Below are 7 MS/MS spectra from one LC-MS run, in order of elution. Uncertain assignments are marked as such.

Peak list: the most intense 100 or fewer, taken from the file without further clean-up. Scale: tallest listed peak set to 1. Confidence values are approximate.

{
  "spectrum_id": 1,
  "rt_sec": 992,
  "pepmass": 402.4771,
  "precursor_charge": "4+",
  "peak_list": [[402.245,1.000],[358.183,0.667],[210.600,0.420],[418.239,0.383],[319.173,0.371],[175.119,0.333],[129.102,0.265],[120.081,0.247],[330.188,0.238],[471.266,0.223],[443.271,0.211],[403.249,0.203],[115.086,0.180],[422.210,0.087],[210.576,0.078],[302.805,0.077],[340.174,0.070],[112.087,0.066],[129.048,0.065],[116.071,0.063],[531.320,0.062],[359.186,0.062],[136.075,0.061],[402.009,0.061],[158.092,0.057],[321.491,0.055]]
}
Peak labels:
- 175.12: y1 +R
- 319.17: y3 +GS
- 418.24: y4 +V
- 531.32: y5 +I
- 358.18: b4
- 471.27: b5 +L
- 158.09: y1-17
- 340.17: b4-18
- 330.19: a4
- 443.27: a5
- 112.09: imm(R-17)
- 359.19: b4 iso1
Possible sequences:
1. RGGSLPSRHQIVGSR (prob. 90%)
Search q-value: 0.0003; Observed mass: 1605.879 Da

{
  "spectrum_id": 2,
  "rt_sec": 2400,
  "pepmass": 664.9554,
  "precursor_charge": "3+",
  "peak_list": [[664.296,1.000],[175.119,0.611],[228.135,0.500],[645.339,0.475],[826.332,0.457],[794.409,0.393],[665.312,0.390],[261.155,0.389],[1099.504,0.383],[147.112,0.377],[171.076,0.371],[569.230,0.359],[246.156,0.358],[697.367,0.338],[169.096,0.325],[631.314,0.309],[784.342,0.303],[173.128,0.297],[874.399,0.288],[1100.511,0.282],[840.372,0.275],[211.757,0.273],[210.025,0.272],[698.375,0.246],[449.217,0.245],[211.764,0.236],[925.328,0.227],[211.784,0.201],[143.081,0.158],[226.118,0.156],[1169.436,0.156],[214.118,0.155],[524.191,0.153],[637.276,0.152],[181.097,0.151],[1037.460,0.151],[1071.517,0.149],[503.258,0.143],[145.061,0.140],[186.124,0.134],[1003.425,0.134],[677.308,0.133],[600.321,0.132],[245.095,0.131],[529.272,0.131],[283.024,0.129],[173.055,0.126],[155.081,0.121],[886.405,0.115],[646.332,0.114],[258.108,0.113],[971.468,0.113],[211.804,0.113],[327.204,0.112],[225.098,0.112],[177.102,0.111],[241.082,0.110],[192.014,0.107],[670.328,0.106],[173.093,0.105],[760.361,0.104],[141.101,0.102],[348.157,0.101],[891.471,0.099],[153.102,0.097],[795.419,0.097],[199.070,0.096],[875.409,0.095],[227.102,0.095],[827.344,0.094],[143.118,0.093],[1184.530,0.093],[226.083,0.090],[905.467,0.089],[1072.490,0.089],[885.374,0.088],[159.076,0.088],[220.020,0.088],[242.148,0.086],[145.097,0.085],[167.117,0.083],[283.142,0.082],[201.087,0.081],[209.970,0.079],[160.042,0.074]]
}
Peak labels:
- 175.12: y1 +R
- 246.16: y2 +A
- 503.26: y4 +QE
- 631.31: y5 +Q
- 760.36: y6 +E
- 874.40: y7 +N
- 1037.46: y8 +Y
- 1184.53: y9 +F
- 173.06: b2 +GD
- 145.06: a2
- 875.41: y7 iso1
Possible sequences:
1. GDPEC[+57.0215]HLFYNEQQEAR (prob. 99%)
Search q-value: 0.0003; Observed mass: 1991.844 Da

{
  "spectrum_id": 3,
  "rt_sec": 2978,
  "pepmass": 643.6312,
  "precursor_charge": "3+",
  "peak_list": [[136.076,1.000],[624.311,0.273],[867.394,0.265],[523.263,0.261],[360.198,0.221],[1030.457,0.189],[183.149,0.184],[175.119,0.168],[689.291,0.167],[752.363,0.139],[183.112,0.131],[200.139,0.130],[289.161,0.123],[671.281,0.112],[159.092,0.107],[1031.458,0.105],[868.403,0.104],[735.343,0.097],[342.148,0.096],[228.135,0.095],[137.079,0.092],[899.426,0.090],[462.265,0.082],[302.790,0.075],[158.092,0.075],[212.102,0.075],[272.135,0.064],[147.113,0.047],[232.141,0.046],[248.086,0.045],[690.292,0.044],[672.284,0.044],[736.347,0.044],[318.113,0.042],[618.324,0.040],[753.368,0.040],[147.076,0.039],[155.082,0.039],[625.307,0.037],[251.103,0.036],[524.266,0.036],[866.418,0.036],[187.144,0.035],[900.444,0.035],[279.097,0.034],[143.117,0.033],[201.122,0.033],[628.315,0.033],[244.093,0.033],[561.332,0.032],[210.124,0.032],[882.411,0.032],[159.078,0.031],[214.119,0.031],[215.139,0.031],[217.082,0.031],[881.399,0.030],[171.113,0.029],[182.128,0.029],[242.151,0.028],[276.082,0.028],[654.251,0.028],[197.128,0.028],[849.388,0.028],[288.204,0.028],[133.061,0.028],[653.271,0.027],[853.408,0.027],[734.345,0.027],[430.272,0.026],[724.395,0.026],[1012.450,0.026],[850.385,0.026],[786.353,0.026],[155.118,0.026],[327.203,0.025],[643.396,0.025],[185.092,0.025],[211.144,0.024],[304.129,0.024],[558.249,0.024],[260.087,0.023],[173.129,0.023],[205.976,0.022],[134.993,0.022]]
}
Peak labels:
- 175.12: y1 +R
- 232.14: y2 +G
- 289.16: y3 +G
- 360.20: y4 +A
- 523.26: y5 +Y
- 624.31: y6 +T
- 752.36: y7 +Q
- 867.39: y8 +D
- 1030.46: y9 +Y
- 228.14: b2 +QV
- 689.29: b7
- 786.35: b8 +P
- 899.43: b9 +I
- 158.09: y1-17
- 272.14: y3-17
- 734.35: y7-18
- 735.34: y7-17
- 849.39: y8-18
- 1012.45: y9-18
- 210.12: b2-18
- 342.15: b3-17
- 671.28: b7-18
- 882.41: b9-17
- 200.14: a2
- 155.08: int(GP)
- 183.15: int(PI-28)
- 211.14: int(PI)
- 244.09: int(DQ)
- 251.10: int(YD-28)
- 260.09: int(DSG)
- 279.10: int(YD)
- 318.11: int(MAD)
- 136.08: imm(Y)
- 137.08: imm(Y) iso1
- 524.27: y5 iso1
- 672.28: b7-18 iso1
- 690.29: b7 iso1
- 736.35: y7-17 iso1
- 753.37: y7 iso1
- 850.39: y8-18 iso1
- 868.40: y8 iso1
- 1031.46: y9 iso1
Possible sequences:
1. QVMADSGPIYDQTYAGGR (prob. 99%)
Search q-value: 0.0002; Observed mass: 1927.872 Da

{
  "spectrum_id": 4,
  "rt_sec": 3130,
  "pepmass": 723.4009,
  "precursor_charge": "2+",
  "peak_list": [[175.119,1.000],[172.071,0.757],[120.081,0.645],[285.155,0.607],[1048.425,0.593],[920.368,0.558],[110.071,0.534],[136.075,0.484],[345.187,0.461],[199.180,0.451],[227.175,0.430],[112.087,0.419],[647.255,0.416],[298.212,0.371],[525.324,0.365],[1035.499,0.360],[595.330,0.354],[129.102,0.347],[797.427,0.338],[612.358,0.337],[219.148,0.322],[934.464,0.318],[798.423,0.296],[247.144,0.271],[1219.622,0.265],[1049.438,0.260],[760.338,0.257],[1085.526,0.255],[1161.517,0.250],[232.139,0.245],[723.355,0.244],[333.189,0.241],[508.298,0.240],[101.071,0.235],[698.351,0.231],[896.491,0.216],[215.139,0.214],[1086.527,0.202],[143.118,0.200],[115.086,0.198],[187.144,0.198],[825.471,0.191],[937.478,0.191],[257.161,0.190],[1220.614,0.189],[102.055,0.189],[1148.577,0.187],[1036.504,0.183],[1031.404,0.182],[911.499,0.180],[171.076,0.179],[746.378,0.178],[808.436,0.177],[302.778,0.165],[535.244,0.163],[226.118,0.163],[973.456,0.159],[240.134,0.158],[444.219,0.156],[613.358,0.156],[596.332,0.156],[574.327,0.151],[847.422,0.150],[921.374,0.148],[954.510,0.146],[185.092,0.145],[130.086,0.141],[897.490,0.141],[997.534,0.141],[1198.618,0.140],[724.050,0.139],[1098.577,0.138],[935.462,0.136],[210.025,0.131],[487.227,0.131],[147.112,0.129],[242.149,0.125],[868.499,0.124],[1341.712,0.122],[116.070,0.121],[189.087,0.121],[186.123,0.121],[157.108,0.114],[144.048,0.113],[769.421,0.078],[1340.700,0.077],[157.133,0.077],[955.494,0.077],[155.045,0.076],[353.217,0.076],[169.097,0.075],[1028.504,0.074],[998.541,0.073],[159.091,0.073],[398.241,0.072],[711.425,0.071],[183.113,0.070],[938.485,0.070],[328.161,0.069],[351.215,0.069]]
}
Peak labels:
- 175.12: y1 +R
- 232.14: y2 +G
- 333.19: y3 +T
- 535.24: y5 +SD
- 847.42: y8 +AQI
- 934.46: y9 +S
- 1035.50: y10 +T
- 1148.58: y11 +L
- 1219.62: y12 +A
- 227.18: b2 +IL
- 298.21: b3 +A
- 157.11: y1-18
- 199.18: a2
- 101.07: imm(Q)
- 112.09: imm(R-17)
- 935.46: y9 iso1
- 1036.50: y10 iso1
Possible sequences:
1. ILALTSAQISDTGR (prob. 99%)
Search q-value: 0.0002; Observed mass: 1444.787 Da

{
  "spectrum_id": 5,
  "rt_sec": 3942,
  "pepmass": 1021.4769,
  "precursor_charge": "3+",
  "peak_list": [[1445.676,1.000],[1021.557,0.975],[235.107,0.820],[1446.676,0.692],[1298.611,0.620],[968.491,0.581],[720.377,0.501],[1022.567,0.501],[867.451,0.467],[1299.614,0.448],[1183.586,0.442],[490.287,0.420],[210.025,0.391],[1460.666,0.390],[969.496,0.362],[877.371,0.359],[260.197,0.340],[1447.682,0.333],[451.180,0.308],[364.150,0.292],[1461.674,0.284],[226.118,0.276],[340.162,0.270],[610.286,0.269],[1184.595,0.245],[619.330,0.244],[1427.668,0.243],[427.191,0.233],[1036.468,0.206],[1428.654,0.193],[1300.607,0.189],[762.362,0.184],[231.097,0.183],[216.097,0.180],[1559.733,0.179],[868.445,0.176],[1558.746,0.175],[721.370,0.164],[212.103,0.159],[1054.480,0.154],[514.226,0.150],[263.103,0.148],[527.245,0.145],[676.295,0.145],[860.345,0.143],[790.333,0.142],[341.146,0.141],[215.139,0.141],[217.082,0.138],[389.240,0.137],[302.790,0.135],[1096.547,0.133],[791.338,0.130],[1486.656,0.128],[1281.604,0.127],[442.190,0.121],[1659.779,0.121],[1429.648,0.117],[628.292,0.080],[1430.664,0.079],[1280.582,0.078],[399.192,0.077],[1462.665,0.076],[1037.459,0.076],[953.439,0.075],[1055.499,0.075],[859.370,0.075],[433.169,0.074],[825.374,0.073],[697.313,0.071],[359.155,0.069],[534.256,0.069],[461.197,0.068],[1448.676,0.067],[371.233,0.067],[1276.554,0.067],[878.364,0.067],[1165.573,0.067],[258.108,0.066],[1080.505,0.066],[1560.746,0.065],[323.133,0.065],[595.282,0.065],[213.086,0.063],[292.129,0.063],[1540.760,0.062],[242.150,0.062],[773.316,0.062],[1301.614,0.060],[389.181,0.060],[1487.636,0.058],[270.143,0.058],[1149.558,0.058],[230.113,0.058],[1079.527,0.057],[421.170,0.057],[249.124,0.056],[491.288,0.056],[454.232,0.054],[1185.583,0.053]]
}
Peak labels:
- 260.20: y2 +LK
- 389.24: y3 +E
- 490.29: y4 +T
- 619.33: y5 +E
- 720.38: y6 +T
- 867.45: y7 +F
- 968.49: y8 +T
- 1096.55: y9 +Q
- 1183.59: y10 +S
- 1298.61: y11 +D
- 1445.68: y12 +F
- 1558.75: y13 +I
- 235.11: b2 +SF
- 364.15: b3 +E
- 451.18: b4 +S
- 676.30: b6 +PQ
- 790.33: b7 +N
- 877.37: b8 +S
- 371.23: y3-18
- 1079.53: y9-17
- 1165.57: y10-18
- 1427.67: y12-18
- 1428.65: y12-17
- 1540.76: y13-18
- 433.17: b4-18
- 773.32: b7-17
- 860.35: b8-17
- 1486.66: b14-18
- 1487.64: b14-17
- 212.10: int(QT-18)
- 213.09: int(TE-18)
- 215.14: int(TI)
- 216.10: int(SQ)
- 217.08: int(ES)
- 226.12: int(PQ)
- 230.11: int(QT)
- 231.10: int(TE)
- 249.12: int(TF)
- 258.11: int(EQ)
- 263.10: int(FD)
- 270.14: int(PAT)
- 340.16: int(PQN)
- 341.15: int(TEQ-18)
- 359.16: int(TEQ)
- 427.19: int(SPQN)
- 442.19: int(ESPQ)
- 527.25: int(PATEQ)
- 595.28: int(PQNSPA)
- 628.29: int(PATEQT)
- 491.29: y4 iso1
- 791.34: b7 iso1
- 969.50: y8 iso1
- 1184.60: y10 iso1
- 1299.61: y11 iso1
- 1300.61: y11 iso2
- 1301.61: y11 iso3
- 1429.65: y12-17 iso1
- 1430.66: y12-17 iso2
- 1446.68: y12 iso1
- 1447.68: y12 iso2
- 1448.68: y12 iso3
Possible sequences:
1. SFESPQNSPATEQTIFDSQTFTETELK (prob. 99%)
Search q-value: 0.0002; Observed mass: 3061.409 Da

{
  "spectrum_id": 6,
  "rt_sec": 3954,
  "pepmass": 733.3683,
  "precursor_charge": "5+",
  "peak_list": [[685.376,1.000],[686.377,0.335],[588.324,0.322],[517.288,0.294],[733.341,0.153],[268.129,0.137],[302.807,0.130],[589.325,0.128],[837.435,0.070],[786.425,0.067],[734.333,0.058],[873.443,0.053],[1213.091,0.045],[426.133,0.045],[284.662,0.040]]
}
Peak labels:
- 517.29: y4
- 588.32: y5 +A
- 685.38: y6 +P
- 786.43: y7 +T
- 589.33: y5 iso1
- 686.38: y6 iso1
Possible sequences:
1. LDSPTFHLTLHYPTEHVQFWVGSPSTPAGWVR (prob. 60%)
2. none of these (prob. 40%)
Observed mass: 3661.805 Da

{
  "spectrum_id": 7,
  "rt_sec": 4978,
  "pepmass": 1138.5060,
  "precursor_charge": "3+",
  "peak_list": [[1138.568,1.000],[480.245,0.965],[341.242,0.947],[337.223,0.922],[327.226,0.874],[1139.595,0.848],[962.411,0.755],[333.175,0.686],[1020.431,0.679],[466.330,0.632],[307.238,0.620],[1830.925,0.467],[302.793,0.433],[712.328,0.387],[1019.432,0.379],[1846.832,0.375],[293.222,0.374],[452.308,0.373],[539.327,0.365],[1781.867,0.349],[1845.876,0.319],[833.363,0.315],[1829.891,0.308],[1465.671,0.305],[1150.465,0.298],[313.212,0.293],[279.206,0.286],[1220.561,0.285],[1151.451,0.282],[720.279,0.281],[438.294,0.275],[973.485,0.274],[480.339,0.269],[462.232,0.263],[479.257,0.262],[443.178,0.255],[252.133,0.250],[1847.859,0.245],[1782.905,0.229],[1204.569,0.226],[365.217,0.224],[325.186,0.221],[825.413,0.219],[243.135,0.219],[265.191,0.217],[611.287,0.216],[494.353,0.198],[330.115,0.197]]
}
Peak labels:
- 333.18: y3 +GEK
- 480.25: y4 +F
- 611.29: y5 +M
- 712.33: y6 +T
- 825.41: y7 +L
- 1204.57: y10 +TMF
- 1465.67: y12 +NF
- 1829.89: y16
- 720.28: b6
- 833.36: b7 +L
- 962.41: b8 +E
- 1019.43: b9 +G
- 1150.47: b10 +M
- 462.23: y4-18
- 252.13: int(PGP)
- 325.19: int(PIN)
- 365.22: int(PGPI)
- 443.18: int(PTDE)
- 479.26: int(PGPIN)
Possible sequences:
1. NPTDEYLEGMM[+15.9949]SEAPGPINFTMFLTMFGEK (prob. 55%)
2. NPTDEYLEGMMSEAPGPINFTM[+15.9949]FLTMFGEK (prob. 25%)
3. none of these (prob. 20%)
Observed mass: 3412.496 Da

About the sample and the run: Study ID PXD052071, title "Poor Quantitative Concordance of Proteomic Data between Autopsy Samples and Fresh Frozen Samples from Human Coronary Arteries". The sample originates from Homo sapiens. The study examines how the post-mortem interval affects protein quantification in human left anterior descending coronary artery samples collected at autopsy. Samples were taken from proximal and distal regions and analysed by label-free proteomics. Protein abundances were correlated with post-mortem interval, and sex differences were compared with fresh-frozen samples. Guanidine extraction, ethanol precipitation, deglycosylation with PNGase F in 18O-water, reduction and alkylation, Trypsin/LysC digestion, C18 cleanup; nanoLC (EASY-Spray C18, 50 cm, 120 min) on Q Exactive HF, DDA top-15 HCD, label-free. Digested with trypsin. Note that the data were acquired on Q Exactive HF with HCD fragmentation.